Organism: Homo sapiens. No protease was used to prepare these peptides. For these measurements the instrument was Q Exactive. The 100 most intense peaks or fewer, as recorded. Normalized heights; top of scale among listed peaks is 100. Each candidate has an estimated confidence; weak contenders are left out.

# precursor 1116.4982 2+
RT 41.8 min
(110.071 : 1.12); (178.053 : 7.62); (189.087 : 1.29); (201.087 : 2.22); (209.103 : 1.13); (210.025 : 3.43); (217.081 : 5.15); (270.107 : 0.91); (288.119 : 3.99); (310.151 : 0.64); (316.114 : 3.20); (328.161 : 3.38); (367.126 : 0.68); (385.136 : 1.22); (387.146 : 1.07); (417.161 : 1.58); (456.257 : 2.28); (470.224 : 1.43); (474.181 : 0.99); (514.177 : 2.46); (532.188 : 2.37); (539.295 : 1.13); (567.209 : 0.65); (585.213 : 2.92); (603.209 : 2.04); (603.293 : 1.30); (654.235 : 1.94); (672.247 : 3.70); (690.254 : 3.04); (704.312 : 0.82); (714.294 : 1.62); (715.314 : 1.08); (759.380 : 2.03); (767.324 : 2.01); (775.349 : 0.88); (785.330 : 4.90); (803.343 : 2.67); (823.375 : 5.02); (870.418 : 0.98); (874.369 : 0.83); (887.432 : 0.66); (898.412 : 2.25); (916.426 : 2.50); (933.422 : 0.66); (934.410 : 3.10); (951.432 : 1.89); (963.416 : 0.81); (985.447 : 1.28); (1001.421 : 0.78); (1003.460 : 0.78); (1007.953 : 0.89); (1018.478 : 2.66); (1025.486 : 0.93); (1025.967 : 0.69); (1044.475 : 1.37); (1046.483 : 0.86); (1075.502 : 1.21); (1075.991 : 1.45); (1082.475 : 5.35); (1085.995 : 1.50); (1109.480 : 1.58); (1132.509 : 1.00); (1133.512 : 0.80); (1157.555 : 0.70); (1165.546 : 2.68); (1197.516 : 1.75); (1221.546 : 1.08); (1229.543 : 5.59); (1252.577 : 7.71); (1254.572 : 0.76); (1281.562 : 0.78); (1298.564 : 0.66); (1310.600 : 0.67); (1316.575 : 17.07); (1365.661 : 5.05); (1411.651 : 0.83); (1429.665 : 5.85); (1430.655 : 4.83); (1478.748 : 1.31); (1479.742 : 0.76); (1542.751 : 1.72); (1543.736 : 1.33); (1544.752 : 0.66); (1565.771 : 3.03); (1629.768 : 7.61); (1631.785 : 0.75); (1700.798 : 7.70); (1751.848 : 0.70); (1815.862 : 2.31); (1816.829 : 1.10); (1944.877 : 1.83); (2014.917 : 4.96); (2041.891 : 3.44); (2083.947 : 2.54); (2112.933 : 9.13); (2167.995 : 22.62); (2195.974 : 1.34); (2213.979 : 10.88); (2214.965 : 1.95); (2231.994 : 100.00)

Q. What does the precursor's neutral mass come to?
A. The value is 2230.982 Da, the product of (m/z − 1.00728) and 2.

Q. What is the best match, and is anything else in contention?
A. SEAEDASLLSFMQGYM[+15.9949]KHAT (confidence 0.99)

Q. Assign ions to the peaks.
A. 110.071 -> Imm-H, 189.087 -> a2+, 217.081 -> b2+, 270.107 -> b3-H2O+, 288.119 -> b3+, 310.151 -> y3-H2O+, 316.114 -> int. AED, 328.161 -> y3+, 417.161 -> b4+, 456.257 -> y4+, 514.177 -> b5-H2O+, 532.188 -> b5+, 539.295 -> y5-CH4SO+, 585.213 -> b6-H2O+, 603.293 -> y5+, 672.247 -> b7-H2O+, 690.254 -> b7+, 759.380 -> y7-CH4SO+, 775.349 -> a8+, 785.330 -> b8-H2O+, 803.343 -> b8+, 823.375 -> y7+, 887.432 -> y8-CH4SO+, 898.412 -> b9-H2O+, 916.426 -> b9+, 933.422 -> y8-H2O+, 934.410 -> y8-NH3+, 951.432 -> y8+, 985.447 -> b10-H2O+, 1003.460 -> b10+, 1018.478 -> y9-CH4SO+, 1082.475 -> y9+, 1132.509 -> b11-H2O+, 1133.512 -> b11-H2O+ isotope, 1165.546 -> y10-CH4SO+, 1229.543 -> y10+, 1252.577 -> y11-CH4SO+, 1281.562 -> b12+, 1298.564 -> y11-H2O+, 1316.575 -> y11+, 1365.661 -> y12-CH4SO+, 1411.651 -> y12-H2O+, 1429.665 -> y12+, 1478.748 -> y13-CH4SO+, 1479.742 -> y13-CH4SO+ isotope, 1542.751 -> y13+, 1565.771 -> y14-CH4SO+, 1629.768 -> y14+, 1700.798 -> y15+, 1751.848 -> y16-CH4SO+, 1944.877 -> y17+, 2041.891 -> b18+, 2112.933 -> b19+, 2231.994 -> parent+

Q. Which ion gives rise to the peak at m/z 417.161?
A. m/z 417.161 represents b4+, namely the first 4 residues (SEAE), charge 1+.